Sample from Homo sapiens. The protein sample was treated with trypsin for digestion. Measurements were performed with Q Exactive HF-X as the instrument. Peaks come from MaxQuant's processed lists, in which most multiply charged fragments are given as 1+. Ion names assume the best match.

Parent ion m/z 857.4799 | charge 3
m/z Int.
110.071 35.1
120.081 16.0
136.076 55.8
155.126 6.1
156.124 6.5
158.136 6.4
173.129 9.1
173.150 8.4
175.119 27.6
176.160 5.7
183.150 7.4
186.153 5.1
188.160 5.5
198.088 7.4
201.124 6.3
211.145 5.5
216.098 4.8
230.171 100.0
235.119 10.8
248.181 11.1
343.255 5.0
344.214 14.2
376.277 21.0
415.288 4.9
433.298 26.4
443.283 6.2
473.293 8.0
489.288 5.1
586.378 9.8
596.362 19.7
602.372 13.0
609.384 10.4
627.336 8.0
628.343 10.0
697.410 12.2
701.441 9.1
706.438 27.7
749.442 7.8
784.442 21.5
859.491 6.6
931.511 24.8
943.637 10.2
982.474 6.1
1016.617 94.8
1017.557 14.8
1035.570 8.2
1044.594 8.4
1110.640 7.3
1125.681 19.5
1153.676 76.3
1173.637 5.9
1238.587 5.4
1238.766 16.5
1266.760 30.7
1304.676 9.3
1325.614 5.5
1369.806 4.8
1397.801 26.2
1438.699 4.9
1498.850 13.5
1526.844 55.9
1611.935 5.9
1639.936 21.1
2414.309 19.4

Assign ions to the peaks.
376.277 is y1 +K[TMT6plex], 433.298 is y2 +G, 596.362 is y3 +Y, 697.410 is y4 +T, 784.442 is y5 +S, 931.511 is y6 +F, 1044.594 is y7 +I, 1173.637 is y8 +E, 1304.676 is y9 +M, 344.214 is b1 +[TMT6plex]-N, 443.283 is b2 +V, 1016.617 is b5 +TK[TMT6plex]D, 1153.676 is b6 +H, 1266.760 is b7 +I, 1397.801 is b8 +M, 1526.844 is b9 +E, 1639.936 is b10 +I, 415.288 is a2, 1125.681 is a6, 1238.766 is a7, 1369.806 is a8, 1498.850 is a9, 1611.935 is a10, 173.129 is internal VT-CO, 201.124 is internal VT, 473.293 is internal K[TMT6plex]D, 110.071 is imm. H, 120.081 is imm. F, 136.076 is imm. Y, 230.171 is whole tag

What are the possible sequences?
[TMT6plex]-NVTK[TMT6plex]DHIMEIFSTYGK[TMT6plex] 0.99

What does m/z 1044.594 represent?
The m/z 1044.594 peak is y7, meaning the last 7 residues (IFSTYGK), charge 1+.

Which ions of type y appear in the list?
y1, y2, y3, y4, y5, y6, y7, y8 and y9.

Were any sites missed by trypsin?
Cleavage was missed after K4, for a total of 1.

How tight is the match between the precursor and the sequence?
The expected m/z is 857.4800, making the error -0.2 ppm.